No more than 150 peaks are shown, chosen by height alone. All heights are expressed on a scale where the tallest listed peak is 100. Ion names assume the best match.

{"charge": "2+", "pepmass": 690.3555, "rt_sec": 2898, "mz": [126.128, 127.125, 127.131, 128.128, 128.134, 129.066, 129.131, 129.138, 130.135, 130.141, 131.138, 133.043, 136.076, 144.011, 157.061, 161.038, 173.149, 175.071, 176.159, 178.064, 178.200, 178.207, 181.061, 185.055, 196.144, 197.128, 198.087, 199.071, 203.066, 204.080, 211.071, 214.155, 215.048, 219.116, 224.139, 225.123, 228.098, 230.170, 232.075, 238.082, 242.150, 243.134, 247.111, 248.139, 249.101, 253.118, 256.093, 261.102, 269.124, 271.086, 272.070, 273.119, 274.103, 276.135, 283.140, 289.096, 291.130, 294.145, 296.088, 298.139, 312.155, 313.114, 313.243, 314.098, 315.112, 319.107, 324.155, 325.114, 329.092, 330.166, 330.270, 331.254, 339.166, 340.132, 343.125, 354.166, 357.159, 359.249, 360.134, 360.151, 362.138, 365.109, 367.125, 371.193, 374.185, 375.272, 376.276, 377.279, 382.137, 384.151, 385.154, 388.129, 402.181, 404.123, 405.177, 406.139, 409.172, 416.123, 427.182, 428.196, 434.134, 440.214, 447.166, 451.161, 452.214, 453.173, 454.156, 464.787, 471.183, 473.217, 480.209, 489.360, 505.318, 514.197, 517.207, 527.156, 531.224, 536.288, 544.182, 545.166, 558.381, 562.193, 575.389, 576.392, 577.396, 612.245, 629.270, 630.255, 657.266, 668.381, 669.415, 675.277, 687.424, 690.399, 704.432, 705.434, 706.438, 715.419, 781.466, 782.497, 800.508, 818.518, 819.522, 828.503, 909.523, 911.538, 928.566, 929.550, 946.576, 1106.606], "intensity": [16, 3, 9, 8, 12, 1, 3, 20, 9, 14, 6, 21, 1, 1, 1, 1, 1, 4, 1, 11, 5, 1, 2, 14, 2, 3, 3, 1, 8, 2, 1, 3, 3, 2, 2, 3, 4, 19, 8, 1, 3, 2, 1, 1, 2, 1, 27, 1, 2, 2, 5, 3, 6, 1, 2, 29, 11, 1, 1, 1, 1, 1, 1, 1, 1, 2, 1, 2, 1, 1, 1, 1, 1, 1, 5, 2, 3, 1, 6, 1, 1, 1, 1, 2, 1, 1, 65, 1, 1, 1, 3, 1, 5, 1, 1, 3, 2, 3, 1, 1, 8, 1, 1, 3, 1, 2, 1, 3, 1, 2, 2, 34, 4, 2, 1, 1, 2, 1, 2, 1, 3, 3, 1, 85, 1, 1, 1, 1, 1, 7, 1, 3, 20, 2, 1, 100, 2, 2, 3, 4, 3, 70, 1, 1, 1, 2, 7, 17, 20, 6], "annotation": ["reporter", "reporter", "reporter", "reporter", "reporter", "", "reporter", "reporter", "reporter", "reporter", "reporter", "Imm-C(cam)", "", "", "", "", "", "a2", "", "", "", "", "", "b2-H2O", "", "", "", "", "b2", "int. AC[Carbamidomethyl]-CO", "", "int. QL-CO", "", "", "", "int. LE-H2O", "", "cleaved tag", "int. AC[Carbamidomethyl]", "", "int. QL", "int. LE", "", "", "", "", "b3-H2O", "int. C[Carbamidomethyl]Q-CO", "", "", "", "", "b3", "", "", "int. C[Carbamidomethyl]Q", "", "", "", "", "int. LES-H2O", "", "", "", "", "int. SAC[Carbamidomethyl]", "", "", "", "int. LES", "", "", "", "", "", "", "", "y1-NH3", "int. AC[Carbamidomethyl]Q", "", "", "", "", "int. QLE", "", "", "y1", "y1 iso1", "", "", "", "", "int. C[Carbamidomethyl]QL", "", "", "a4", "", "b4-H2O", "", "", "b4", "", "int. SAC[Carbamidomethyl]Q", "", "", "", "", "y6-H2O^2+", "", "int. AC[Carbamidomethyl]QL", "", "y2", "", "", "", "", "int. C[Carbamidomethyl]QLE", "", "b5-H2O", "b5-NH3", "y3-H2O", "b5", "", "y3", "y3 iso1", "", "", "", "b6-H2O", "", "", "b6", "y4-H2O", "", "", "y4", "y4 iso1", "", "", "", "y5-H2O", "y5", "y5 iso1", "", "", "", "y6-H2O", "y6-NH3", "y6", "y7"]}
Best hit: DSAC[Carbamidomethyl]QLESLK[TMT6plex]
Certainty: confident
Next best: n/a
Elemental formula: C54[13C]4H99N14[15N]O21S; Explained intensity: 81%; From protein: Ribonuclease inhibitor (Rnh1, Q91VI7); Position in protein: 191-200; Taxon: Mus musculus; Neutral mass: 1378.696 Da; Stretches of unproven order: D1-S2

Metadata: organism=Mus musculus. Sample details: run type: fraction series; material: liver; genotype: Hlcs floxed; time: 24 h fasted; tmt mix: eGFP-injected control and iCre-injected Hlcs liver knockout; fraction: 10. Protease used: trypsin. Acquisition details: instrument Orbitrap Fusion Lumos, fragmentation HCD.